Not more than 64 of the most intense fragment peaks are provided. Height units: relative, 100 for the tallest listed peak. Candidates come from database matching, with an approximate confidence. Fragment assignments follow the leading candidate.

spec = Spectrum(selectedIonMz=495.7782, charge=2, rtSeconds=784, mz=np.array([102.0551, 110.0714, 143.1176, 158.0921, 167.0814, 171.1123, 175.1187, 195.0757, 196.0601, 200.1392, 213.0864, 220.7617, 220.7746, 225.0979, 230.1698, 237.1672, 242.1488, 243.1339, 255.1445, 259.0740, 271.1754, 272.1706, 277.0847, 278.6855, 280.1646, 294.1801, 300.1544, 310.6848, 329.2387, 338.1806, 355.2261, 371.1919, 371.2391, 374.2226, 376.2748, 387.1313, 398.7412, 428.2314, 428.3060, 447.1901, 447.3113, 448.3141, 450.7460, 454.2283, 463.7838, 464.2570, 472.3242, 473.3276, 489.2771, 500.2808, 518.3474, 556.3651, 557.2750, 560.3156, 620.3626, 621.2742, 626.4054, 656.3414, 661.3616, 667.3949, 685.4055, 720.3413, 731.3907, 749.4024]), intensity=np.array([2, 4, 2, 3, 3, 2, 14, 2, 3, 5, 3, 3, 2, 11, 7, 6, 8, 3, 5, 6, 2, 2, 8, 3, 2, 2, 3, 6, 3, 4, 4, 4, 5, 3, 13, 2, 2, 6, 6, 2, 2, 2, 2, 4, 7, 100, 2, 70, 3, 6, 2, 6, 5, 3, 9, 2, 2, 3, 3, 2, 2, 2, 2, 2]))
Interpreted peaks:
473.3276 → y2
376.2748 → y1
620.3626 → y3
242.1488 → b3
230.1698 → tag ion
556.3651 → y3-CH4SO
454.2283 → b5-CH4SO
371.1919 → b4
300.1544 → internal GLE
749.4024 → y4
685.4055 → y4-CH4SO
447.1901 → internal GLEM(ox)
731.3907 → y4-H2O
102.0551 → E immonium
Sequences that fit:
1) AGLEM(ox)PK(tmt), 98%
PTMs: oxidation on M5 and a TMT 6/10/11-plex tag on K7
Elemental formula: C40[13C]4H76N9[15N]O13S
Calculated monoisotopic mass: 989.5419 Da
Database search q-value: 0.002
Order not shown by the fragments: A1-L3

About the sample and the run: The sample was prepared from Oceanidesulfovibrio marinus. Conditions of this sample: run type: fraction series; strain: CS1; material: cells. Peptides were generated by digestion with trypsin. The peptide ions were fragmented by HCD; the mass spectrometer was Q Exactive Plus.